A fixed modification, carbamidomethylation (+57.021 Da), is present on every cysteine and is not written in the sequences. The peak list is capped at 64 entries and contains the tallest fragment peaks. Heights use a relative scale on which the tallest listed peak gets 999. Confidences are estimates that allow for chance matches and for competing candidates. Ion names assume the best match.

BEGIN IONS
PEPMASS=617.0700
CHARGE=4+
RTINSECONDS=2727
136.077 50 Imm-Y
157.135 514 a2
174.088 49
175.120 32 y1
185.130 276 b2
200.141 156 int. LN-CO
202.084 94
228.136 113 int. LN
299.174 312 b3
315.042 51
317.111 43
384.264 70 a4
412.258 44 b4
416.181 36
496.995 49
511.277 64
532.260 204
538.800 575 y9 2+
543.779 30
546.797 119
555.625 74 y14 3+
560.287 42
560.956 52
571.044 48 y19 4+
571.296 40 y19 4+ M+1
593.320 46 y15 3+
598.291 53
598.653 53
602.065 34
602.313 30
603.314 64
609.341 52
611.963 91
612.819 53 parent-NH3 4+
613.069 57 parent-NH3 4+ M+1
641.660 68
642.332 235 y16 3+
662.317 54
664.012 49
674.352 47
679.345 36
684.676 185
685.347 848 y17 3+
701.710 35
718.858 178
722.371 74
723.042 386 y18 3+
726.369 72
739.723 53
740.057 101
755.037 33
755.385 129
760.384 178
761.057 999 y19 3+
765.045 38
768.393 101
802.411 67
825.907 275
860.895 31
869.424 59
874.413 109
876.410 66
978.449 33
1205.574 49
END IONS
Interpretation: ALNIEM(ox)LPGYRDPYSSRPLTR (confidence 0.90)
PTMs: oxidation on M6; Elemental formula: C108H173N31O33S; Error: -1.0 ppm; Bonds covered: 8 of 20; Taxon: Homo sapiens; Measured neutral mass: 2464.251 Da

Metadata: The sample was prepared from Homo sapiens. Protein digestion was performed with trypsin. For these spectra the fragmentation method was HCD.